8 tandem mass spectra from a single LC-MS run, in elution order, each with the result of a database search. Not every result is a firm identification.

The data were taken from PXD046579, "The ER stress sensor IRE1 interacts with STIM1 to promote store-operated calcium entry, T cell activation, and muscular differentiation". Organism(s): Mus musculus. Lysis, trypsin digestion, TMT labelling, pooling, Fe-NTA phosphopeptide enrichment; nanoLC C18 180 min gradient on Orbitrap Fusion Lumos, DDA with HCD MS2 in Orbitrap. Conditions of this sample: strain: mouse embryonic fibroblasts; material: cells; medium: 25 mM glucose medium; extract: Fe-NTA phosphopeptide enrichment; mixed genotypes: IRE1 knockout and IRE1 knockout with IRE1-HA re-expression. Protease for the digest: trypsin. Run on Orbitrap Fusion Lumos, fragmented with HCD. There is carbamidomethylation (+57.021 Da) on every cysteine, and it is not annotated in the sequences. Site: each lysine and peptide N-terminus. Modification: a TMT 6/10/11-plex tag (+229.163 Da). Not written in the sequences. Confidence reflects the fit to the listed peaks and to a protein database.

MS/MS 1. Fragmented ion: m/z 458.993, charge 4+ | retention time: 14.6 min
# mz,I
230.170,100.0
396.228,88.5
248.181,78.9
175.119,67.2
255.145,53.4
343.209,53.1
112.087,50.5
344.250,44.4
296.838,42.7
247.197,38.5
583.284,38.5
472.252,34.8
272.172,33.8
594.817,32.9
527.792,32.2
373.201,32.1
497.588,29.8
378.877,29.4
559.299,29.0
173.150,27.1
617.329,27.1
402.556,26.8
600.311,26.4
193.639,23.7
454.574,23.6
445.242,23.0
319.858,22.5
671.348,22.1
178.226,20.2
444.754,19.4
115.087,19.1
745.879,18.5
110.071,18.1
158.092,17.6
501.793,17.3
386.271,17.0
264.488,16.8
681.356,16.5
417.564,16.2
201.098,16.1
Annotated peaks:
- y1 +R, 175.119
- y2 +P, 272.172
- y3 +A, 343.209
- y4 +E, 472.252
- y5 +Q, 600.311
- y6 +A, 671.348
- b1 +R, 386.271
- b1^2, 193.639
- b6^2, 501.793
- b8^2 +CA, 617.329
- b9^2 +Q, 681.356
- b9^3, 454.574
- b10^2 +E, 745.879
- b10^3, 497.588
- y1-NH3, 158.092
- y2-NH3, 255.145
- y5-NH3, 583.284
- b4-NH3^2, 396.228
- b5-NH3^2, 444.754
- imm(H), 110.071
- imm(R-NH3), 112.087
- intact tag, 230.170
Peptide: REHRPPCAQEAPR (very high, 99%)
Theoretical neutral mass: 1831.9427 Da

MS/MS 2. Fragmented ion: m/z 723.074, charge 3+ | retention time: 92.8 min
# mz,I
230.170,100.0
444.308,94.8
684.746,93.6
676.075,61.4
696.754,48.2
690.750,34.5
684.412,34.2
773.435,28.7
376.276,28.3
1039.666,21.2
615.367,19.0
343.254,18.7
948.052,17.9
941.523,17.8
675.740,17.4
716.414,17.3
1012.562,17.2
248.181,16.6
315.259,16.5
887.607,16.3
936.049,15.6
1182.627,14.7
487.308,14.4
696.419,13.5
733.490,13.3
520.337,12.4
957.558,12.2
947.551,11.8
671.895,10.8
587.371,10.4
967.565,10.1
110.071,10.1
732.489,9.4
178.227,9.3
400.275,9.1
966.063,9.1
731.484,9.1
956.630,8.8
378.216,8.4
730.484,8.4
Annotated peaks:
- y1 +K, 376.276
- y4 +PGK, 887.607
- y4^2, 444.308
- b1 +L, 343.254
- b2 +G, 400.275
- b3 +S, 487.308
- b4 +Q, 615.367
- b5 +T, 716.414
- b6 +G, 773.435
- b8 +PA, 941.523
- b9 +A, 1012.562
- y5-H3PO4, 956.630
- b11-H3PO4, 1182.627
- a1, 315.259
- a4, 587.371
- intact tag, 230.170
Peptide: LGSQTGPAATS(+79.97)PGKK (very high, 98%)
Theoretical neutral mass: 2166.2018 Da

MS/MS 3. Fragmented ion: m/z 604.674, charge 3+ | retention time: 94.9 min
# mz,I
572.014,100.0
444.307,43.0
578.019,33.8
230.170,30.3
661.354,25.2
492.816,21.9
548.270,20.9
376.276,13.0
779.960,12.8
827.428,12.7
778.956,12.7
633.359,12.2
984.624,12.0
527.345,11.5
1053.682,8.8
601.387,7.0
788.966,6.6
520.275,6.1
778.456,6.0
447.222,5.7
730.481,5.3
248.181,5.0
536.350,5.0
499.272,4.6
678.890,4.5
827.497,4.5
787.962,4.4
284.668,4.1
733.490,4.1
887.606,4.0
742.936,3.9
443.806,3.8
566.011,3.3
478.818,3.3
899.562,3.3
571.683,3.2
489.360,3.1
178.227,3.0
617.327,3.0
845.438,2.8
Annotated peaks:
- y1 +K, 376.276
- y4 +PGK, 887.606
- y4^2, 444.307
- b2 +GC, 447.222
- b3 +T, 548.270
- b4 +I, 661.354
- y5-H3PO4^2, 478.818
- y6-H3PO4, 1053.682
- y6-H3PO4^2, 527.345
- b6-H3PO4, 827.428
- a3, 520.275
- a4, 633.359
- parent-H3PO4^3, 572.014
- intact tag, 230.170
Peptide: GCTIPS(+79.97)PGKK (very high, 99%)
Theoretical neutral mass: 1810.9985 Da

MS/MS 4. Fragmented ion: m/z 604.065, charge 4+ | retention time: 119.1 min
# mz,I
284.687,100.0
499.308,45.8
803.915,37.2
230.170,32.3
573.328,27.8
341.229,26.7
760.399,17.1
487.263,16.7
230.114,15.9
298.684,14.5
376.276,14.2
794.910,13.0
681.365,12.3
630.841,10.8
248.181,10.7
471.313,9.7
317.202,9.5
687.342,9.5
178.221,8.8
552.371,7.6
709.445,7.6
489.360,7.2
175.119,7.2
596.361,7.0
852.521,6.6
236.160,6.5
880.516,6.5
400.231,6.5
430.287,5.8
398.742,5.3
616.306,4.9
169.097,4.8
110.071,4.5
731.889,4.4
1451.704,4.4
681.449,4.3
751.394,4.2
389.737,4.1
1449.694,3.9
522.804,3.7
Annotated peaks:
- y1 +R, 175.119
- y4 +PAG, 400.231
- y5 +S, 487.263
- y6 +E, 616.306
- y7 +A, 687.342
- y8^2 +K, 522.804
- y9^2 +T, 573.328
- y10^2 +D, 630.841
- y11^2 +T, 681.365
- y12^2 +T, 731.889
- y13^2 +G, 760.399
- y14^2 +S, 803.915
- b1 +S, 317.202
- b2 +L, 430.287
- y13-H2O^2, 751.394
- y14-H2O^2, 794.910
- b3-H3PO4, 499.308
- b4-H3PO4, 596.361
- b5-H3PO4, 709.445
- int PA, 169.097
- intact tag, 230.170
Peptide: SLS(+79.97)PLSGTTDTKAESPAGR (very high, 99%)
Theoretical neutral mass: 2412.2303 Da

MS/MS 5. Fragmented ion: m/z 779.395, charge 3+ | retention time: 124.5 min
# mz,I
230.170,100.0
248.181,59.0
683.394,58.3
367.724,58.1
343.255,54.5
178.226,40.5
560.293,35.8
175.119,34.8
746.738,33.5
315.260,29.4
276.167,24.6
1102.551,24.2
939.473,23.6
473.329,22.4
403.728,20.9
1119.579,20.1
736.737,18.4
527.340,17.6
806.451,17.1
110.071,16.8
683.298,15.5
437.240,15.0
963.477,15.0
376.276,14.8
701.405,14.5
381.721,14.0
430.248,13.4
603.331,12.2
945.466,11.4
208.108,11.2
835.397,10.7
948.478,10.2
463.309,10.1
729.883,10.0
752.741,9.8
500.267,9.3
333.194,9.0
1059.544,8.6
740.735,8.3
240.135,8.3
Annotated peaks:
- y1 +R, 175.119
- y7, 806.451
- y7^2, 403.728
- y10 +PTD, 1119.579
- y10^2, 560.293
- y13^2 +PLE, 729.883
- b1 +L, 343.255
- b3 +PS, 527.340
- y10-NH3, 1102.551
- y18-H3PO4^2, 948.478
- b5-H3PO4, 683.394
- a1, 315.260
- parent-H3PO4^3, 746.738
- int PPLE, 437.240
- intact tag, 230.170
Peptide: LPSSS(+79.97)PPLEPTDTSVTSRR (low, 60%) / LPSS(+79.97)SPPLEPTDTSVTSRR (very low, 30%)

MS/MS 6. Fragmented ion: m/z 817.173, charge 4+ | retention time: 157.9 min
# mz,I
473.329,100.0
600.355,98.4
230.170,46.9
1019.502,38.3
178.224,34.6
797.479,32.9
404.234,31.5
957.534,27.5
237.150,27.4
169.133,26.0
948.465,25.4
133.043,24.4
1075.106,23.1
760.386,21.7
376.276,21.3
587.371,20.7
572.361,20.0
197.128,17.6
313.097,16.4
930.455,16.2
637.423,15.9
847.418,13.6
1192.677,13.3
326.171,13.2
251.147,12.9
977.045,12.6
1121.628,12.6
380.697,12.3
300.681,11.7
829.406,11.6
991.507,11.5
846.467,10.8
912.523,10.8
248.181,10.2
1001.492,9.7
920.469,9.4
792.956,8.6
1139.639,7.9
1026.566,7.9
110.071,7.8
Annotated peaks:
- y1 +K, 376.276
- y2 +P, 473.329
- y3 +N, 587.371
- y6 +PSW, 957.534
- y10^2, 846.467
- b2 +SS, 404.234
- b4 +PV, 600.355
- b5 +C, 760.386
- b6 +S, 847.418
- b7 +T, 948.465
- b8 +A, 1019.502
- y7-H3PO4, 1026.566
- y8-H3PO4, 1139.639
- y10-H3PO4^2, 797.479
- y12-H3PO4^2, 912.523
- y13-H3PO4^2, 977.045
- y15-H3PO4^2, 1075.106
- b6-H2O, 829.406
- b7-H2O, 930.455
- b8-H2O, 1001.492
- a4, 572.361
- a7, 920.469
- a8, 991.507
- int PV-CO, 169.133
- int PV, 197.128
- int PVE, 326.171
- imm(C(cam)), 133.043
- intact tag, 230.170
Peptide: SSPVCSTAPVETEPKLS(+79.97)PSWNPK (very high, 99%)
Theoretical neutral mass: 3264.6710 Da

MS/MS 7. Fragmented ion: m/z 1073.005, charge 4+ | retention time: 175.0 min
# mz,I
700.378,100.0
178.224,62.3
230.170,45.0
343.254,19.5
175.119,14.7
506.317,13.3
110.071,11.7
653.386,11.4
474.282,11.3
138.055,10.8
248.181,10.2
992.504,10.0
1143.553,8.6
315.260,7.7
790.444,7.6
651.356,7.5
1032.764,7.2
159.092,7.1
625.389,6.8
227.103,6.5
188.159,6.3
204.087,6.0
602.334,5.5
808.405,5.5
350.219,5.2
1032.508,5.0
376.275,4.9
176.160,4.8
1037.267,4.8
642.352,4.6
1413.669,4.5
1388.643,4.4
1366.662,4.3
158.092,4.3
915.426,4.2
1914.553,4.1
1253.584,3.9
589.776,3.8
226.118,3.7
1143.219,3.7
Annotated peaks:
- y1 +R, 175.119
- y3 +WL, 474.282
- y5 +PE, 700.378
- y8^2 +EKD, 651.356
- b1 +L, 343.254
- b2 +Y, 506.317
- b3 +F, 653.386
- b4 +H, 790.444
- b6 +SD, 992.504
- b8 +TC, 1253.584
- b9 +L, 1366.662
- y1-NH3, 158.092
- y8-H2O^2, 642.352
- a1, 315.260
- a3, 625.389
- int PQ, 226.118
- int PE, 227.103
- int DEK, 602.334
- imm(H), 110.071
- imm(W), 159.092
- intact tag, 230.170
Peptide: LYFHSDTCLPLRPQEM(+15.99)EVDS(+79.97)EDEKDPEWLR (high, 85%)
Theoretical neutral mass: 4287.9900 Da

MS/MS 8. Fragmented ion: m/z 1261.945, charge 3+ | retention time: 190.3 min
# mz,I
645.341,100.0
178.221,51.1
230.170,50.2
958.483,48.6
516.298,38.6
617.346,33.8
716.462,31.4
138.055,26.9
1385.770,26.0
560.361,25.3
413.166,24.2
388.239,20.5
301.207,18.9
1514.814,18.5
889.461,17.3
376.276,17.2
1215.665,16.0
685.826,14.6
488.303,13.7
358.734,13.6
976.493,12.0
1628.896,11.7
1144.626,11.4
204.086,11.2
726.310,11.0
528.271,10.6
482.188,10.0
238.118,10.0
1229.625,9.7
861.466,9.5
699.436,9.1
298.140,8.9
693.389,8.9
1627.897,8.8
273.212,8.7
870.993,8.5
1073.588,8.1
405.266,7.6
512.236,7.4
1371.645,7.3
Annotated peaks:
- y1 +K, 376.276
- y3 +PS, 560.361
- y4 +R, 716.462
- y4^2, 358.734
- y7 +NQD, 1073.588
- y8 +A, 1144.626
- y9 +A, 1215.665
- y11 +GL, 1385.770
- y11^2, 693.389
- y12 +E, 1514.814
- y13 +L, 1627.897
- y14^2 +L, 870.993
- b1 +A, 301.207
- b2 +S, 388.239
- b3 +Q, 516.298
- b4 +E, 645.341
- b6 +PF, 889.461
- y4-NH3, 699.436
- b7-H3PO4, 958.483
- a1, 273.212
- a3, 488.303
- a4, 617.346
- a6, 861.466
- int PAE, 298.140
- int PAED, 413.166
- int PAEDV, 512.236
- intact tag, 230.170
- y13 M+1, 1628.896
Peptide: ASQEPFS(+79.97)PAEDVMETDLLEGLAANQDRPSK (high, 95%) / ASQEPFSPAEDVMET(+79.97)DLLEGLAANQDRPSK (very low, 5%)
Theoretical neutral mass: 3782.8116 Da